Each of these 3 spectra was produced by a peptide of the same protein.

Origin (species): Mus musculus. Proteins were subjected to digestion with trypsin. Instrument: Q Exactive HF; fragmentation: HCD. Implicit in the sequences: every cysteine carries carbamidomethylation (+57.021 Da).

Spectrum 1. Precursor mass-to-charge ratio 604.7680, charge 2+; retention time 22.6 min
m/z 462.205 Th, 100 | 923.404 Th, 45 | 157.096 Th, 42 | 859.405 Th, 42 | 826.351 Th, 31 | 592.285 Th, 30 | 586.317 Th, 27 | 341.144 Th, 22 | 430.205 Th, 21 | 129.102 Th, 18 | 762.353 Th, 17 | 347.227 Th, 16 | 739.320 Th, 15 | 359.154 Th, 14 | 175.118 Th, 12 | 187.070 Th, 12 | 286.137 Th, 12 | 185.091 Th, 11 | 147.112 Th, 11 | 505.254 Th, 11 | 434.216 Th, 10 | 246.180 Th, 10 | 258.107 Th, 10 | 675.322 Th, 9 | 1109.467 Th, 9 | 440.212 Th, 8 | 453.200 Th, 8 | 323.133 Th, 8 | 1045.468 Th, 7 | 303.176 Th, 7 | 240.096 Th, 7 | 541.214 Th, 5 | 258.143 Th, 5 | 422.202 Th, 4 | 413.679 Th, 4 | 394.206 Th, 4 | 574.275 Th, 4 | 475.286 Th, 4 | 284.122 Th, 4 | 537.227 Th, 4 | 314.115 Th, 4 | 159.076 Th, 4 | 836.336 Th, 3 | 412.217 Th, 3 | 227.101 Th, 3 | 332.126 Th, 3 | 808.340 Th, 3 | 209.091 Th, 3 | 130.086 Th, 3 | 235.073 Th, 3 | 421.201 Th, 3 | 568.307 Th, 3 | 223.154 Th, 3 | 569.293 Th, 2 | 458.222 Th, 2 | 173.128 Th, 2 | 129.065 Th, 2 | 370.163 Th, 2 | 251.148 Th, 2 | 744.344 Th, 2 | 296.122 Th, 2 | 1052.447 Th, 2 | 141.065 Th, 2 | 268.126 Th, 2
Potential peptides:
#1 VGEPSM[Oxidation]SAMQR 99%
Peak assignments:
- 462.21: y8++
- 923.40: y8+
- 157.10: b2+
- 859.41: y8-CH4SO+
- 826.35: y7+
- 592.29: y5+
- 430.21: y8-CH4SO++
- 129.10: a2+
- 762.35: y7-CH4SO+
- 739.32: y6+
- 175.12: y1+
- 187.07: int GE
- 286.14: b3+
- 185.09: int PS
- 505.25: y4+
- 434.22: y3+
- 675.32: y6-CH4SO+
- 1109.47: y10+
- 453.20: y8-H2O++
- 1045.47: y10-CH4SO+
- 303.18: y2+
- 258.14: a3+
- 413.68: y7++
- 574.28: y5-H2O+
- 284.12: int GEP
- 314.12: int PSM[Oxidation]-H2O
- 159.08: int SA
- 227.10: int EP
- 332.13: int PSM[Oxidation]
- 808.34: y7-H2O+
- 209.09: int EP-H2O
- 235.07: int SM[Oxidation]
- 370.16: y6++
- 1052.45: y9+
- 141.07: int SA-H2O
- 268.13: b3-H2O+

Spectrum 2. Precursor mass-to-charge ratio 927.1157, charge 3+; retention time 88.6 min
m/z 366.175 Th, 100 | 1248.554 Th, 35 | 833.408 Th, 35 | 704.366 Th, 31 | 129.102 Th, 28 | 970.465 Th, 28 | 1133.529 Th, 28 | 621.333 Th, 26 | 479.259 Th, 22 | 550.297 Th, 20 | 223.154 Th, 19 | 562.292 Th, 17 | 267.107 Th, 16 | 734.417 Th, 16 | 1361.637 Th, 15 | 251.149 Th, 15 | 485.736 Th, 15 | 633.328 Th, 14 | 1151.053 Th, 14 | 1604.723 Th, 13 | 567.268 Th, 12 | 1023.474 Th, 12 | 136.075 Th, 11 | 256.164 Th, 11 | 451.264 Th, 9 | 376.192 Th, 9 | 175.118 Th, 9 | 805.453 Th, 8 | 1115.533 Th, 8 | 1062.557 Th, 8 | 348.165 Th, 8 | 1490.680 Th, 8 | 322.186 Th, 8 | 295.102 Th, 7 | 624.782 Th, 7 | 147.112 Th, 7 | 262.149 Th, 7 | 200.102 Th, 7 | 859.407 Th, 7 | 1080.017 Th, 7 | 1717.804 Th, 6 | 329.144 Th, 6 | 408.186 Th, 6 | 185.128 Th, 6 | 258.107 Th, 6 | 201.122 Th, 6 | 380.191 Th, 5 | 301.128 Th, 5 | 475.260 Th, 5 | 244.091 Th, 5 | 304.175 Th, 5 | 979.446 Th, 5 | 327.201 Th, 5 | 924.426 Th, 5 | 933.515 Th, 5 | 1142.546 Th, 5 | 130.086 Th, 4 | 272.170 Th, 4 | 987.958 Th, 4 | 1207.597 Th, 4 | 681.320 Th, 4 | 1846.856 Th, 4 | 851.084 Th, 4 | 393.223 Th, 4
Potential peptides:
#1 VEHIAALAQELNELDYHEAASVNSR 90%
Peak assignments:
- 366.18: b3+
- 1248.55: y11+
- 833.41: y8+
- 704.37: y7+
- 970.47: y9+
- 1133.53: y10+
- 621.33: b6+
- 479.26: b4+
- 550.30: b5+
- 223.15: int HI-CO
- 562.29: y5+
- 267.11: int EH
- 734.42: b7+
- 1361.64: y12+
- 251.15: int HI
- 485.74: y9++
- 633.33: y6+
- 1151.05: y21++
- 1604.72: y14+
- 567.27: y10++
- 1023.47: y18++
- 136.08: imm. Y
- 256.16: int IAA
- 451.26: a4+
- 376.19: y3+
- 175.12: y1+
- 805.45: b8+
- 1115.53: y20++
- 1062.56: b10+
- 348.17: b3-H2O+
- 1490.68: y13+
- 322.19: int HIA
- 624.78: y11++
- 262.15: y2+
- 200.10: int AQ
- 859.41: y15++
- 1080.02: y19++
- 1717.80: y15+
- 329.14: int AQE
- 185.13: int IA
- 258.11: int QE
- 201.12: a2+
- 380.19: int EHI
- 301.13: int YH
- 475.26: y4+
- 244.09: int NE
- 979.45: y17-NH3++
- 327.20: int AALA
- 933.52: b9+
- 1142.55: y21-NH3++
- 987.96: y17++
- 1207.60: y22++
- 681.32: y12++
- 1846.86: y16+
- 851.08: y23+++
- 393.22: int HIAA

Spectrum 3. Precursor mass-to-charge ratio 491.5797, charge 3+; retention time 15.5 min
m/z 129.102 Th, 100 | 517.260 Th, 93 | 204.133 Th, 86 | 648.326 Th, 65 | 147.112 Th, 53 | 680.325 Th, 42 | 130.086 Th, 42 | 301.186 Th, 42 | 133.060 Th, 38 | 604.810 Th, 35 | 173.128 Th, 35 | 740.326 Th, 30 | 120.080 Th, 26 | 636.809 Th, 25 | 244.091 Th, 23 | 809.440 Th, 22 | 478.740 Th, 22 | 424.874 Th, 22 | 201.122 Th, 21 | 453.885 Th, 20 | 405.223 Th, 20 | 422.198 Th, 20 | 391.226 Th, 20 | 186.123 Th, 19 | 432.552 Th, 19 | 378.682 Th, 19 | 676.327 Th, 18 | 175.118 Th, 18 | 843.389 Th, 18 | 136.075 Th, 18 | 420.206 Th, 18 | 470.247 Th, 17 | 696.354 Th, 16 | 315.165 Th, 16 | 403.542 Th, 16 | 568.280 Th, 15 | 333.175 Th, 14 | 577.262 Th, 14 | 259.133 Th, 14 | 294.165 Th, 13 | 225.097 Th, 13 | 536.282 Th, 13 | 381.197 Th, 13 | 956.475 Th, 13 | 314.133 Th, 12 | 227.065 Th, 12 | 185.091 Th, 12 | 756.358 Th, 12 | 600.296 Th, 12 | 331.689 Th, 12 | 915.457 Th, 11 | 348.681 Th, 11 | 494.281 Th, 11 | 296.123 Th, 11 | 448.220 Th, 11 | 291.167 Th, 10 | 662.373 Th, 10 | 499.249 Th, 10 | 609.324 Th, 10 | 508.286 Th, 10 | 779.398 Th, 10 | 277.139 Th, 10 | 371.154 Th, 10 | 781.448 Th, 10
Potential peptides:
#1 LSHRPAFM[Oxidation]PSEGK 99%
Peak assignments:
- 129.10: y1-H2O+
- 517.26: y5+
- 204.13: y2+
- 648.33: y12-CH4SO++
- 147.11: y1+
- 680.33: y12++
- 130.09: y1-NH3+
- 604.81: y11-CH4SO++
- 173.13: a2+
- 120.08: imm. F
- 636.81: y11++
- 809.44: b7+
- 478.74: b8++
- 424.87: y11+++
- 201.12: b2+
- 453.89: y12+++
- 405.22: b7++
- 186.12: y2-H2O+
- 420.21: y4+
- 470.25: precursor-CH4SO+++
- 315.17: y3-H2O+
- 568.28: y10++
- 333.18: y3+
- 259.13: y5++
- 294.17: int HR
- 225.10: int SH
- 536.28: y10-CH4SO++
- 381.20: int SHR
- 956.48: b8+
- 314.13: int PSE
- 185.09: int PS
- 600.30: y6-CH4SO+
- 331.69: b6++
- 915.46: y9-CH4SO+
- 494.28: b4+
- 296.12: int PSE-H2O
- 662.37: b6+
- 499.25: y5-H2O+
- 371.15: int PSEG
- 781.45: a7+

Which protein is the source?
Alpha-actinin-3 (Actn3, O88990).

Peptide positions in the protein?
VGEPSMSAMQR (314-324), LSHRPAFMPSEGK (360-372), VEHIAALAQELNELDYHEAASVNSR (464-488).

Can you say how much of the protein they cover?
Coverage: 49 of 900 residues, 5%.